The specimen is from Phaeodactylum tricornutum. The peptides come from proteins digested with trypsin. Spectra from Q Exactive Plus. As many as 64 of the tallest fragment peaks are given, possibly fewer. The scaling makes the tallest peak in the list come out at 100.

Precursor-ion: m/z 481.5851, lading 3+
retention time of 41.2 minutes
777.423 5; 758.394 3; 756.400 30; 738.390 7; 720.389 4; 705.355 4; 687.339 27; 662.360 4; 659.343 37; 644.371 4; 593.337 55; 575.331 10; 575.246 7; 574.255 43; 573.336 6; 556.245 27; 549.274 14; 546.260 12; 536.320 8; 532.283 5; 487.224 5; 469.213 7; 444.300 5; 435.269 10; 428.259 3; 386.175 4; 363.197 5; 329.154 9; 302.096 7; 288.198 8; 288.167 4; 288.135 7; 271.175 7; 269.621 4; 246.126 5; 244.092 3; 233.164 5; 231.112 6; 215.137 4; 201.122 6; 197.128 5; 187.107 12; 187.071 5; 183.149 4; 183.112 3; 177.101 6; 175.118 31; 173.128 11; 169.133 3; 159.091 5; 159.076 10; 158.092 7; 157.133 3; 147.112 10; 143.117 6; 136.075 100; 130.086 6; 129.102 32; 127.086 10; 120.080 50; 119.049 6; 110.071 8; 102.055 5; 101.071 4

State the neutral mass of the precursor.
First m/z − 1.00728, then × 3: 1441.733 Da.

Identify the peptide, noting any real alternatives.
RGDGTSLYGTFIR
Certainty: 99%

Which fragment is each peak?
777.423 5 unassigned; 758.394 3 unassigned; 756.400 30 y6; 738.390 7 y6-18; 720.389 4 unassigned; 705.355 4 unassigned; 687.339 27 b7; 662.360 4 unassigned; 659.343 37 a7; 644.371 4 unassigned; 593.337 55 y5; 575.331 10 y5-18; 575.246 7 unassigned; 574.255 43 b6; 573.336 6 unassigned; 556.245 27 b6-18; 549.274 14 unassigned; 546.260 12 a6; 536.320 8 y4; 532.283 5 unassigned; 487.224 5 b5; 469.213 7 b5-18; 444.300 5 unassigned; 435.269 10 y3; 428.259 3 unassigned; 386.175 4 b4; 363.197 5 unassigned; 329.154 9 b3; 302.096 7 unassigned; 288.198 8 y2; 288.167 4 y5-18^2; 288.135 7 unassigned; 271.175 7 y2-17; 269.621 4 unassigned; 246.126 5 unassigned; 244.092 3 unassigned; 233.164 5 unassigned; 231.112 6 unassigned; 215.137 4 unassigned; 201.122 6 int(SL); 197.128 5 unassigned; 187.107 12 unassigned; 187.071 5 unassigned; 183.149 4 unassigned; 183.112 3 int(SL-18); 177.101 6 unassigned; 175.118 31 y1; 173.128 11 int(SL-28); 169.133 3 unassigned; 159.091 5 unassigned; 159.076 10 int(GT); 158.092 7 y1-17; 157.133 3 unassigned; 147.112 10 unassigned; 143.117 6 unassigned; 136.075 100 Y immonium; 130.086 6 unassigned; 129.102 32 unassigned; 127.086 10 unassigned; 120.080 50 F immonium; 119.049 6 unassigned; 110.071 8 unassigned; 102.055 5 unassigned; 101.071 4 unassigned

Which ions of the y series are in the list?
y1, y2, y3, y4, y5 and y6.

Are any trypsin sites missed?
missed=1; after R1.

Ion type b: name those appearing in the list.
b3, b4, b5, b6 and b7.

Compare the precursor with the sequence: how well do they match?
The theoretical value, m/z 481.5844, yields a relative error of +1.4 ppm.